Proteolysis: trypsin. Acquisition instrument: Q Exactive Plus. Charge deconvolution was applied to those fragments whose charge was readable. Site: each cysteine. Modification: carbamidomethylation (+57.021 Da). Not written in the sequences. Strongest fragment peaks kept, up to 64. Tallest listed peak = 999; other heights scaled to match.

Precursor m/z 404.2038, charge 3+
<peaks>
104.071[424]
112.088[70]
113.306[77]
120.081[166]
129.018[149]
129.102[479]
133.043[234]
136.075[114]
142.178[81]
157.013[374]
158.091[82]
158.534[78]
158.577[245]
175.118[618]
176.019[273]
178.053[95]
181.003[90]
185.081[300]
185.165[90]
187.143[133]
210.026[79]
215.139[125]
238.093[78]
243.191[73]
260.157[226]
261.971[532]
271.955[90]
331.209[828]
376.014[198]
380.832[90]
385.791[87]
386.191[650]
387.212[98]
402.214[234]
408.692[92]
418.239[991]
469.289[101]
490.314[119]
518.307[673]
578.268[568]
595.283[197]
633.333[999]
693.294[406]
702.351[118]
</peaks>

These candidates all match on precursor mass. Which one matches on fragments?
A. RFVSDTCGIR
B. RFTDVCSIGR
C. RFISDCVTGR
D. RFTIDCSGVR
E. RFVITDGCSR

Best fit: D
Per candidate, the matched b and y ions number 1 for A, 1 for B, 1 for C, 7 for D and 1 for E.

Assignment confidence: near certain
Annotated peaks:
112.088	immonium R-17
120.081	immonium F
133.043	immonium C(cam)
158.091	y1-17
175.118	y1
187.143	int. TI-28
215.139	int. TI
331.209	y3
387.212	b3-18
418.239	y4
490.314	a4
518.307	b4
578.268	y5
633.333	b5
693.294	y6